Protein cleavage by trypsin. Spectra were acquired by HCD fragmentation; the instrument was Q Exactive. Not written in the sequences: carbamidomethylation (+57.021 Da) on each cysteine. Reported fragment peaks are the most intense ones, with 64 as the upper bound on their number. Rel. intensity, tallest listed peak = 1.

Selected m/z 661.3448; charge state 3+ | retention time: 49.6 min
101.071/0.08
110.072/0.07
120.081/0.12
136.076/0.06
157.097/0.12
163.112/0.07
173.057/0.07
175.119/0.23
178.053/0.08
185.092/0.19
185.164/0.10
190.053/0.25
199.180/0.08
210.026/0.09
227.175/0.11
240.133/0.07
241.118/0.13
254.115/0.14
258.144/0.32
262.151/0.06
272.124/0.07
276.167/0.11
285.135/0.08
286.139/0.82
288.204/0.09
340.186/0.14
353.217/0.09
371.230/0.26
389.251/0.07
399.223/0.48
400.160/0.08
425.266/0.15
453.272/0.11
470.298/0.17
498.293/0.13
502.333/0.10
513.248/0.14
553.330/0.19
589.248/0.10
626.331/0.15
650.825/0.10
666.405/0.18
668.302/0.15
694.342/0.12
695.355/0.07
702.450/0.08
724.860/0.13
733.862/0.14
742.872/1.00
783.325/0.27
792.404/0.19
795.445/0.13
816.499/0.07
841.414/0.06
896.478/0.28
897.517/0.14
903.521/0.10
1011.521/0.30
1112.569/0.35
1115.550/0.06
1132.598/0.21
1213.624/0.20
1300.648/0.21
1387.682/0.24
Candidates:
1) N[Deamidated]GLLVPSSTTDTELQHIR	0.95
Mods: deamidation on N1 | Monoisotopic mass: 1981.0116 Da | Mass error: +0.5 ppm | Intensity explained: 64% | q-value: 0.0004 | Precursor neutral mass: 1981.013 Da | Order taken from the database: N1-G2, D11-T12, L14-Q15
Ions assigned: y(13)++ 742.872 | b(3)+ 286.139 | b(4)+ 399.223 | y(9)+ 1112.569 | a(3)+ 258.144 | y(8)+ 1011.521 | a(4)+ 371.230 | y(12)+ 1387.682 | y(1)+ 175.119 | y(11)+ 1300.648 | y(10)+ 1213.624 | y(14)++ 792.404 | int(PS) 185.092 | y(5)+ 666.405 | a(5)+ 470.298 | y(3)+ 425.266 | int(PSS-H2O) 254.115 | y(13)-H2O++ 733.862 | b(5)+ 498.293 | y(6)+ 795.445 | int(PS-CO) 157.097 | y(12)++ 694.342 | int(LL) 227.175 | y(11)++ 650.825 | int(PSSTTD) 589.248 | y(2)+ 288.204 | Q immonium 101.071 | int(LL-CO) 199.180 | b(2)+ 173.057 | int(PSS) 272.124 | H immonium 110.072